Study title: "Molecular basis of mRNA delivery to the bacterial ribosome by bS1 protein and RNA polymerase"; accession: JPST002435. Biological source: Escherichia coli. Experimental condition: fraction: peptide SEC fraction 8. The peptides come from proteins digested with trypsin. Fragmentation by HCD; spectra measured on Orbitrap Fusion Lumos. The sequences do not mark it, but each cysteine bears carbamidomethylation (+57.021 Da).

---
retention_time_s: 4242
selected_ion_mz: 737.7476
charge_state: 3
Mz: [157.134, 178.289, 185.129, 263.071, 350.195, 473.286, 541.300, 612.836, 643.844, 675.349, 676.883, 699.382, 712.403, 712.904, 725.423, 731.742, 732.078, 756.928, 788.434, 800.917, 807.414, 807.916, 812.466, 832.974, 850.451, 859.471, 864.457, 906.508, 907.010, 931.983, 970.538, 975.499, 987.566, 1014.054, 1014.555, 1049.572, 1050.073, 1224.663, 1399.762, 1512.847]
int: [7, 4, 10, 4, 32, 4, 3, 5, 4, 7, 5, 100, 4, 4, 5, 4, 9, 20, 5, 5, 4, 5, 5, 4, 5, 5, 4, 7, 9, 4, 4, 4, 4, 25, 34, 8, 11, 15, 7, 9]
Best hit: IASGAFQIAKPSDLIPELQGR [99%]
Modifications: none | Chemical formula: C99H163N27O30 | Error: +6.8 ppm | Bonds covered: 13 of 20 | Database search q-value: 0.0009 | Species: Escherichia coli | Termini: one end was not made by the enzyme
Fragment matches:
699.382: y6
1014.555: y19^2+i
350.195: y6^2
1014.054: y19^2
756.928: b15^2
1224.663: y11
1050.073: y20^2+i
185.129: b2
907.010: y16^2+i
1512.847: b15
732.078: parent-NH3^3
1049.572: y20^2
906.508: y16^2
157.134: a2
675.349: b7
1399.762: b14
859.471: b9
612.836: y11^2
812.466: y7
676.883: y12^2
788.434: b8
643.844: b13^2
970.538: y18^2
832.974: y15^2
731.742: parent-H2O^3
987.566: b10
712.904: y13^2+i
712.403: y13^2
473.286: y4